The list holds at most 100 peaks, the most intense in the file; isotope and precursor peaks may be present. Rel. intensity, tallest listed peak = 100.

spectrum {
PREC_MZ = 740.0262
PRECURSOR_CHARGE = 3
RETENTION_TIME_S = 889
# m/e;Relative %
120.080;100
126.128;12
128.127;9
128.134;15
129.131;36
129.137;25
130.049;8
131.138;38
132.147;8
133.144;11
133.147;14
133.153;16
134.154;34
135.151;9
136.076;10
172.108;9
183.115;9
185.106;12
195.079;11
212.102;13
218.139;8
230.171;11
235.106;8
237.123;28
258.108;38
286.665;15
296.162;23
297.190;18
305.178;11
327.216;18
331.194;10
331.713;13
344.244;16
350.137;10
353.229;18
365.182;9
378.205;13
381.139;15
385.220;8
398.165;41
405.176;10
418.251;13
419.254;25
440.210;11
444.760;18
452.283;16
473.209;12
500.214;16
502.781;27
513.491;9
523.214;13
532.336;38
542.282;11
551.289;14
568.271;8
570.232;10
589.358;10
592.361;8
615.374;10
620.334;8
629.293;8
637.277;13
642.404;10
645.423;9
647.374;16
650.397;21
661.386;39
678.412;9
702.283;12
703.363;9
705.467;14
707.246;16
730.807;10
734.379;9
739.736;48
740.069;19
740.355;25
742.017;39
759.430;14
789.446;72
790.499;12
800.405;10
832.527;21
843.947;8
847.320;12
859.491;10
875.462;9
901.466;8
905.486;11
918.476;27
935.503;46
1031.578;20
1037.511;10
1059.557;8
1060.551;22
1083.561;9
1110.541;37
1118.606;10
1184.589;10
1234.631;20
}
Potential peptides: {"[+304.2071]-NLEQEISFDFGPNGEFA": "very high, 99%"}
Molecular formula: C94[13C]7H145N21[15N]2O33
Calculated monoisotopic mass: 2217.0551 Da
Bond coverage: 8 of 16
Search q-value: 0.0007
From protein: Glucosidase 2 subunit beta (PRKCSH, P14314)
Location: 393-409
Cleavage: one end was not made by the enzyme
Matched peaks:
ion	m/z
imm(F)	120.080
reporter	126.128
reporter	128.127
reporter	128.134
reporter	129.131
reporter	129.137
reporter	131.138
reporter	132.147
reporter	133.144
reporter	133.147
reporter	133.153
reporter	134.154
reporter	135.151
y2	237.123
int(SFD)	350.137
int(PNGE)	398.165
y4-18	405.176
b1	419.254
b2	532.336
b3	661.386
b4	789.446
b5-17	901.466
b5	918.476
b6	1031.578
b7	1118.606

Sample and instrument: Taxon: Homo sapiens. Conditions of this sample: run type: fraction series; material: spinal cord tissue; extract: high-pH reversed-phase peptide fraction; fraction: 58. The protein sample was treated with trypsin for digestion. MS instrument: Orbitrap Astral | fragmentation: HCD.